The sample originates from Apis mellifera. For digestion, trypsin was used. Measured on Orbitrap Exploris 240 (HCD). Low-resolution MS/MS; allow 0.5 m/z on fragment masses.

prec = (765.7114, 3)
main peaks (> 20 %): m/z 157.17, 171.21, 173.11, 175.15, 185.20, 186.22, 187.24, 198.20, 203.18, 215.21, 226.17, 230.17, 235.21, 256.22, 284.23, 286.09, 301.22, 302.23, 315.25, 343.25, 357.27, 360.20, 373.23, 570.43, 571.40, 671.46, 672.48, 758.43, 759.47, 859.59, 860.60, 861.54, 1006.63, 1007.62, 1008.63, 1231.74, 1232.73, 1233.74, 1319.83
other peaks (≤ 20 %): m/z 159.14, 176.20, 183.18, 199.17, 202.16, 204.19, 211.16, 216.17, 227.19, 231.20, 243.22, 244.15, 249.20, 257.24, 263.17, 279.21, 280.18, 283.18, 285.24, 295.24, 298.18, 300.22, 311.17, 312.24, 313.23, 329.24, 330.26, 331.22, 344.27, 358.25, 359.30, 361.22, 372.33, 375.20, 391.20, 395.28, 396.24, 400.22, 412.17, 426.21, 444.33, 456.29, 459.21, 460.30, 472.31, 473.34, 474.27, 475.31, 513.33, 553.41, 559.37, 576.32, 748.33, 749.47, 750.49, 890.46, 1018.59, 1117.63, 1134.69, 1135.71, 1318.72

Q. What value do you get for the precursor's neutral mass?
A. By the relation M = (m/z − 1.00728) × 3, M is 2294.112 Da.

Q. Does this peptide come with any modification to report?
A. No, none.

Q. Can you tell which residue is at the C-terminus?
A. The residue is arginine (R).

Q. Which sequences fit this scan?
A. {"TTATSSSNVQSPQFTSTPIGQR": "99%"}

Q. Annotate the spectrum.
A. y5 570.43 | b2-H2O 185.20 | y1 175.15 | y8 859.59 | y7 758.43 | b3-H2O 256.22 | y9 1006.63 | y5 isotope 571.40 | y3 360.20 | y11 1231.74 | y6 671.46 | b2 203.18 | y1-H2O 157.17 | y3-NH3 343.25 | b4-H2O 357.27 | b8 750.49 | y5-NH3 553.41 | y4 473.34 | b4 375.20 | y12 1318.72 | b5-H2O 444.33 | y10 1134.69 | y10-NH3 1117.63 | y4-NH3 456.29

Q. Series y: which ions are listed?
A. y1, y3, y4, y5, y6, y7, y8, y9, y10, y11 and y12.

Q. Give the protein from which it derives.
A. Lamin-C isoform X1 (LOC413222, A0A7M7IPV2), residues 9 to 30.